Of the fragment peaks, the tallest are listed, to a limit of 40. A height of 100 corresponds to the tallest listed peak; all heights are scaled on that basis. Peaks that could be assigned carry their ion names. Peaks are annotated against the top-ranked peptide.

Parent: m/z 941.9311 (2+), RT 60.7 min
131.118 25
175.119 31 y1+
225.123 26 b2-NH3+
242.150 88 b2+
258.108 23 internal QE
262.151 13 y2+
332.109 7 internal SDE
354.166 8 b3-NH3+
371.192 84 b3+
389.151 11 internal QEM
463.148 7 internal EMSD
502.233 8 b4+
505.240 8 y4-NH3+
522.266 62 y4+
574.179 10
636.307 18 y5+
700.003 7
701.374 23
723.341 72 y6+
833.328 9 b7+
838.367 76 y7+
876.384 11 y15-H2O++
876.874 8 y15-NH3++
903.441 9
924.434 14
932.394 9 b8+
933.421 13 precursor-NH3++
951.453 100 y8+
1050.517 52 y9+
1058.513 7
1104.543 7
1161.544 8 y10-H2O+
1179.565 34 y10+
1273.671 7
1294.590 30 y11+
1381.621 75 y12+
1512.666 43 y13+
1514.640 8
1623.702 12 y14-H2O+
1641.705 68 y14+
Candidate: IQEMSDEVLDSNPYSR
Confidence: high, 99%
Modified residues: none
Chemical formula: C78H123N21O31S
Calculated mass: 1881.8415 Da
Intensity explained: 90%
Bond coverage: 13 of 15
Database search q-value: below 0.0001
From protein: Ubiquitin-like modifier-activating enzyme 5 (Uba5, Q8VE47)
Location: 38-53
Organism: Mus musculus
Observed mass: 1881.848 Da
Stretches of unproven order: I1-Q2, P13-Y14

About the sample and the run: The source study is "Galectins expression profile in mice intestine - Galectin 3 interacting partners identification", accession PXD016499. In terms of species, the sample is from Mus musculus. Conditions of this sample: strain: C57BL/6; material: jejunum enterocytes. The proteins had been digested by trypsin. Fragmentation type: HCD.